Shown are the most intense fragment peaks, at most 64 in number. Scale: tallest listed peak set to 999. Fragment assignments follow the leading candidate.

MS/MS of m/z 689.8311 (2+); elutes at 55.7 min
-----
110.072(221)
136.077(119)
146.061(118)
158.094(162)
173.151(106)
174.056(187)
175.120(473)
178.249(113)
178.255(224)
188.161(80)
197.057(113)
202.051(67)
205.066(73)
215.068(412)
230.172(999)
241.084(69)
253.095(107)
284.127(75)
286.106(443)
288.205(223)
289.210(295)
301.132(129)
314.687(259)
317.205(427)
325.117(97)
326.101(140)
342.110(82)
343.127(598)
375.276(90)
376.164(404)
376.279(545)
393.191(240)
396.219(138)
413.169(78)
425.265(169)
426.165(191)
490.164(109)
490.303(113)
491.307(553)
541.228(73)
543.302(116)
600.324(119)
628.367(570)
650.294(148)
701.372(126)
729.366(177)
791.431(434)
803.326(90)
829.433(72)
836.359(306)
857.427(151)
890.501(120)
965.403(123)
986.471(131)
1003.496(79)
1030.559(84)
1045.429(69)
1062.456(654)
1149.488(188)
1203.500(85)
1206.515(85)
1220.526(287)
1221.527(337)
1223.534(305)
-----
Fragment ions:
175.120 y1
393.191 y2
650.294 y4
836.359 y6
965.403 y7
1062.456 y8
317.205 b1
543.302 b3
600.324 b4
729.366 b5
857.427 b6
986.471 b7
158.094 y1-17
376.164 y2-17
1045.429 y8-17
289.210 a1
701.372 a5
829.433 a6
284.127 int. PEG
413.169 int. PEGE
541.228 int. PEGEQ
230.172 tag ion
Proposed peptide: (tmt)-SPEGEQEW(diox)R (highly likely)
Mods: a TMT 6/10/11-plex tag on the N-terminus and dioxidation on W8
Chemical formula: C55[13C]4H88N15[15N]O22
Theoretical neutral mass: 1377.6364 Da
Mass error: +8.2 ppm
Protein match: Probable septum site-determining protein MinC (minC, B8FUT2)
Species: Desulfitobacterium hafniense
Measured neutral mass: 1377.648 Da
Order not fixed by the main ion series: none

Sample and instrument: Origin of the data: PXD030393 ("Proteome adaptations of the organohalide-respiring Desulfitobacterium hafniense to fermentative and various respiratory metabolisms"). The sample is from Desulfitobacterium hafniense DCB-2. Protein digestion was performed with trypsin. Measured on Orbitrap Fusion Lumos (HCD).